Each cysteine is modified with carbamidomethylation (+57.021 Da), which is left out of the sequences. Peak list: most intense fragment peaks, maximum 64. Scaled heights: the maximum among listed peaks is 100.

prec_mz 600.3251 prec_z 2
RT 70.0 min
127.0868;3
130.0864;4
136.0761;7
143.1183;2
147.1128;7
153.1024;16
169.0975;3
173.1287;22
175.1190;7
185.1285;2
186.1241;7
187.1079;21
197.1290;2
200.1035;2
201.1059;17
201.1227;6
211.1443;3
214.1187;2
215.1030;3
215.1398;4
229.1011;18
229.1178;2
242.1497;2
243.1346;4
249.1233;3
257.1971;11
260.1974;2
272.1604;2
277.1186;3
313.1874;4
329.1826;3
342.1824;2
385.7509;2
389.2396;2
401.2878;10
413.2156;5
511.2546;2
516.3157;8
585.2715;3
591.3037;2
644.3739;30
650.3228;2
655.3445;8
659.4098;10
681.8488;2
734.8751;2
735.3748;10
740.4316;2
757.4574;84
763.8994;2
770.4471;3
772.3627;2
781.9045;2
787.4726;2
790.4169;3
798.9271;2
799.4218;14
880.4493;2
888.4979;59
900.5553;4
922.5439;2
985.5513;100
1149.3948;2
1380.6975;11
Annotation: y1 +R (175.1190), y3 +LI (401.2878), y4 +D (516.3157), y5 +Q (644.3739), y6 +L (757.4574), y7 +M (888.4979), y8 +P (985.5513), b2 +DV (215.1030), y6-NH3 (740.4316), a2 (187.1079), internal-VP (197.1290), internal-PM-CO (201.1059), internal-DL-CO (201.1227), internal-PM (229.1011), internal-DL (229.1178), internal-LQ (242.1497), internal-PML (342.1824), internal-PMLQD (585.2715)
Best match: DVPMLQDLIR (confidence 99%)
Modified residues: none
Molecular formula: C52H90N14O16S
Precursor mass error: -2.0 ppm
Share of listed intensity explained: 64%
Neutral mass: 1198.636 Da
Order taken from the database: D1-V2
Likely interfering peptide: NVQALEIELQSQLALK (3+), giving y1 (147.1128), b2 (214.1187), y2 (260.1974), b4 (413.2156), b6 (655.3445), y6 (659.4098), y7 (787.4726), y8 (900.5553)

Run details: The sample: organism: Treponema phagedenis; material: cell pellet. Protease for the digest: trypsin. Spectra from Q Exactive.